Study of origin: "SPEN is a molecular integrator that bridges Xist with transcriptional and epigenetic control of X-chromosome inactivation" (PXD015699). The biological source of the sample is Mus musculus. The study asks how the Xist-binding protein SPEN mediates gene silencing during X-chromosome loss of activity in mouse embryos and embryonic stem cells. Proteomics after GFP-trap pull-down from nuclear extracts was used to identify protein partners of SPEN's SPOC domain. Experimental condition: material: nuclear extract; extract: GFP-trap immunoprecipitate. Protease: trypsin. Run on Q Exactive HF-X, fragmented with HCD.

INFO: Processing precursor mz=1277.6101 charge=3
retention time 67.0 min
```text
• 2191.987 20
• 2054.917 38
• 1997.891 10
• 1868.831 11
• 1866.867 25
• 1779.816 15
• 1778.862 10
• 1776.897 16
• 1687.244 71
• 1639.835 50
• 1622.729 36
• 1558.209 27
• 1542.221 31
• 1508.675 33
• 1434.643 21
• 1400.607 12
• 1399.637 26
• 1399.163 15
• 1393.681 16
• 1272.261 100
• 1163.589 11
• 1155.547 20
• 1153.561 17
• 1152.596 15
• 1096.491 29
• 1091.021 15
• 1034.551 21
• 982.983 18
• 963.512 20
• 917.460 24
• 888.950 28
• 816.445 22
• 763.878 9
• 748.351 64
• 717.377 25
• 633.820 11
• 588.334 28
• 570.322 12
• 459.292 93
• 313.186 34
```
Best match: NGSFWRPPPLNPYLHGMSEEQETEAFVEEPSKK 0.99
Precursor mass error: +1.0 ppm
Backbone bonds with an ion: 19 of 32
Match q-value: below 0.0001
Protein: U2 snRNP-associated SURP motif-containing protein (U2surp, Q6NV83)
Position in protein: 499-531
Observed mass: 3829.808 Da
Fragment assignments:
459.292,y4
588.334,y5
717.377,y6
816.445,y7
963.512,y8
1034.551,y9
1163.589,y10
1393.681,y12
1779.816,y15
1866.867,y16
1997.891,y17
2054.917,y18
2191.987,y19
1096.491,y19 2+
1542.221,y27 2+
748.351,b6
1152.596,b10
633.820,b11 2+
763.878,b13 2+
1639.835,b14
1776.897,b15
888.950,b15 2+
917.460,b16 2+
982.983,b17 2+
1091.021,b19 2+
1155.547,b20 2+
1434.643,b25 2+
570.322,y5-H2O
313.186,internal-PSK